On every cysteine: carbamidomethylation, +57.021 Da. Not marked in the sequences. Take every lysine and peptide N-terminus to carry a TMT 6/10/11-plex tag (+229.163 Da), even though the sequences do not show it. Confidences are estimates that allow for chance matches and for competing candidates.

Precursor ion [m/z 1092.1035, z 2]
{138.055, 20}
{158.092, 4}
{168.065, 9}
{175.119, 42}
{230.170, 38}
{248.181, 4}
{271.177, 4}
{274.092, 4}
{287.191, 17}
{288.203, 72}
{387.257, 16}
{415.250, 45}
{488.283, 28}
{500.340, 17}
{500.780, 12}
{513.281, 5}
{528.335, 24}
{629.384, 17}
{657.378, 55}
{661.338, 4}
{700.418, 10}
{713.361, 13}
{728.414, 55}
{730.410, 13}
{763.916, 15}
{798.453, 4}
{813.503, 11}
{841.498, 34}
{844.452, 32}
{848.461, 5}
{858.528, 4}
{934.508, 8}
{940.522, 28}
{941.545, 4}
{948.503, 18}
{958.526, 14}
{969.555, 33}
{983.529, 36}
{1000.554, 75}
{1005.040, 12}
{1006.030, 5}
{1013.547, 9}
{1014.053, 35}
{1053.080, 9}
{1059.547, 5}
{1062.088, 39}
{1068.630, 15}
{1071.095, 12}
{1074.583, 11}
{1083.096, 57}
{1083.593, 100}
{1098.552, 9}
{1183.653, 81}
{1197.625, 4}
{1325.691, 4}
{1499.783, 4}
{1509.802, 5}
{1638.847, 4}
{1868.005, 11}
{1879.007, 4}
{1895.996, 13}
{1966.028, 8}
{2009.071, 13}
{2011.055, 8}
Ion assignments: 175.119 = y1; 288.203 = y2; 488.283 = y4; 730.410 = y6; 1000.554 = y9; 500.780 = y9++; 763.916 = y14++; 287.191 = b1; 415.250 = b2; 528.335 = b3; 657.378 = b4; 728.414 = b5; 841.498 = b6; 969.555 = b7; 1068.630 = b8; 1183.653 = b9; 848.461 = b14++; 1895.996 = b16; 948.503 = b16++; 2009.071 = b17; 1005.040 = b17++; 158.092 = y1-NH3; 271.177 = y2-NH3; 983.529 = y9-NH3; 1098.552 = y10-NH3; 1197.625 = y11-NH3; 1325.691 = y12-NH3; 1509.802 = y14-NH3; 1638.847 = y15-NH3; 387.257 = a2; 500.340 = a3; 629.384 = a4; 700.418 = a5; 813.503 = a6; 1868.005 = a16; 1083.096 = prec-H2O++; 1083.593 = prec-NH3++; 230.170 = whole tag
Likeliest peptide: GQLEALQVDGGRLEAELR
ID confidence: high, 99%
Modified residues: only the fixed ones
Molecular formula: C90[13C]4H160N27[15N]O31
Calculated mass: 2182.1909 Da
Precursor mass error: +0.7 ppm
Backbone bonds with an ion: 13 of 17
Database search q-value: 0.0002
Species: Homo sapiens
Neutral mass: 2182.192 Da

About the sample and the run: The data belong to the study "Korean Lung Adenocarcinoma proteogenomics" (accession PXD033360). The sample was prepared from Homo sapiens. Recorded for this sample: material: lung tissue; clinical group: never-smoker lung adenocarcinoma without EGFR or ALK alteration; extract: tryptic peptides, high-pH reversed-phase fraction, global proteome; fraction: 4. The protease here was trypsin. Instrument and fragmentation method: Q Exactive, HCD.